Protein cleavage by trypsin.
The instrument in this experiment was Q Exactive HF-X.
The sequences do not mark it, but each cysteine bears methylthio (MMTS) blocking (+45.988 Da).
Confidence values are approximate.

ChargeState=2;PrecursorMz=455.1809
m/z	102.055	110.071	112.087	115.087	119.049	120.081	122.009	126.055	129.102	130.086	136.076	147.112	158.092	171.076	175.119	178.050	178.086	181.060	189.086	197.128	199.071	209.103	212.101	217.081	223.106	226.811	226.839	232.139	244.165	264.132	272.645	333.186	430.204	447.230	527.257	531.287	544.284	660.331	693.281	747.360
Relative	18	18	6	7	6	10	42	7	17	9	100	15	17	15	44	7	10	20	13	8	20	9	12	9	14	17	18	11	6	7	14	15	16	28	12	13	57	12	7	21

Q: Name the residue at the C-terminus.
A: That is arginine (R).

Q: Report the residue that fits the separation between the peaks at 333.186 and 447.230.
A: The gap amounts to 114.044; the matching residue is asparagine (N) at residue mass 114.043.

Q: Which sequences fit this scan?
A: ESCPNTGR [high]

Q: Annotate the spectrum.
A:
a_1	102.055
imm(R-NH3)	112.087
y_1-NH3	158.092
y_1	175.119
a_2	189.086
b_2-H2O	199.071
int(PN)	212.101
b_2	217.081
y_2	232.139
y_5-NH3 2+	264.132
y_5 2+	272.645
y_3	333.186
y_4-NH3	430.204
y_4	447.230
y_5-NH3	527.257
y_5	544.284
y_6	693.281

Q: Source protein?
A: Histone-lysine N-methyltransferase NSD2 (NSD2, O96028), residues 205 to 212.

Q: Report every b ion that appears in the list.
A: b2.

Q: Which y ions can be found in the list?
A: y1, y2, y3, y4, y5 and y6.

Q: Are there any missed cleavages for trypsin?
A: No missed cleavages.